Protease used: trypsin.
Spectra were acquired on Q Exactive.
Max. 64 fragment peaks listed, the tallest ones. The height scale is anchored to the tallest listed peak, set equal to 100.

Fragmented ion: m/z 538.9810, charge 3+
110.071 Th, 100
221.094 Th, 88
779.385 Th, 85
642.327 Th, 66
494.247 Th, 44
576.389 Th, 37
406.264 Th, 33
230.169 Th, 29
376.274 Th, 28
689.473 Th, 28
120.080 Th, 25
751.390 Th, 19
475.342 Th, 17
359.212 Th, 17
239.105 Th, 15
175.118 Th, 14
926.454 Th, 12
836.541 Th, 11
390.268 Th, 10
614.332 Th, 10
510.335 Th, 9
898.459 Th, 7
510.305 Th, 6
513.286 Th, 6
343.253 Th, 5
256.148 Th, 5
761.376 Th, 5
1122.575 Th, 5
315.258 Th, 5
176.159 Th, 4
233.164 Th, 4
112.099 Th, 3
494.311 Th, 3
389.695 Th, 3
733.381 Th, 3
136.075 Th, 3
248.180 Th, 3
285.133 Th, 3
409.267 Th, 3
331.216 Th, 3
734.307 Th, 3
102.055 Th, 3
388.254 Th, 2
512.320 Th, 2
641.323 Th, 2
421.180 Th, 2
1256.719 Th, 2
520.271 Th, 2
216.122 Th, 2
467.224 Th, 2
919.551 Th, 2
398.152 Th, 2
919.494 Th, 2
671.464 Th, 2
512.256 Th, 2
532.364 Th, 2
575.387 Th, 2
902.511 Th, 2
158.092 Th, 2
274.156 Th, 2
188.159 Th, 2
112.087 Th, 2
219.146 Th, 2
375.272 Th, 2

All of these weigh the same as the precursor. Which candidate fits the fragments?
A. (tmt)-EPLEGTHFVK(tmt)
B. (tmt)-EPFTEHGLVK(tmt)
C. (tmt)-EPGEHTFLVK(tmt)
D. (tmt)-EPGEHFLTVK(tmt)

Option D. Match counts for b and y ions: 4 for A, 4 for B, 8 for C and 12 for D.

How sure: very strong, 99%
Annotation:
immonium E 102.055
immonium H 110.071
immonium F 120.080
intact tag 230.169
int. HF 285.133
a1 331.216
b1 359.212
y1 376.274
int. PGEH 421.180
y2 475.342
b3 513.286
b7 2+ 520.271
y3 576.389
a4 614.332
b4 642.327
y4-H2O 671.464
y4 689.473
a5 751.390
b5-H2O 761.376
b5 779.385
y5 836.541
a6 898.459
b6 926.454
b8-H2O 1122.575
y9 1256.719